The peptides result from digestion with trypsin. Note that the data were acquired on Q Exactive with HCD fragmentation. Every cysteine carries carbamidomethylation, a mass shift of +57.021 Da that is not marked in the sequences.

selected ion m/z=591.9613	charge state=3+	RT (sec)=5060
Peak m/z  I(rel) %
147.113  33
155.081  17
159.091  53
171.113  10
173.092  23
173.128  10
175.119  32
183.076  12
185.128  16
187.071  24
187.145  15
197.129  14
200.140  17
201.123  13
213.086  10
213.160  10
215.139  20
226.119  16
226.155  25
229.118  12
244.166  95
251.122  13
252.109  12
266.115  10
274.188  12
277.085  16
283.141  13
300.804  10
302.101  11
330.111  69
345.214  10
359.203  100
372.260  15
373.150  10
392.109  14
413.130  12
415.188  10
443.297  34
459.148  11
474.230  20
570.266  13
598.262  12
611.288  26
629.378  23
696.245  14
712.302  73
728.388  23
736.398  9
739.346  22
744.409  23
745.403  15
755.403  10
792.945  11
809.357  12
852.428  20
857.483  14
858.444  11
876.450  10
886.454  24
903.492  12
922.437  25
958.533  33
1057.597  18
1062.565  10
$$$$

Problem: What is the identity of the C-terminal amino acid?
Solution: Arginine, i.e. R.

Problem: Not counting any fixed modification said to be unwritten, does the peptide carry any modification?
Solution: Yep: cyclisation to pyroglutamate on the N-terminus.

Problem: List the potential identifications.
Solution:
1. [Gln->pyro-Glu]-QTFTHNPLLQHDPSR, 99%

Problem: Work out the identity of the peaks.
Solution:
| m/z | ion |
|---|---|
| 175.119 | y1 |
| 213.086 | b2 |
| 359.203 | y3 |
| 474.230 | y4 |
| 570.266 | a5 |
| 598.262 | b5 |
| 611.288 | y5 |
| 712.302 | b6 |
| 739.346 | y6 |
| 809.357 | b7 |
| 852.428 | y7 |
| 922.437 | b8 |
| 1062.565 | y9 |

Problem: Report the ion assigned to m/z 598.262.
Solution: The ion observed at m/z 598.262 is b5. It represents the first 5 residues (QTFTH), charge 1+.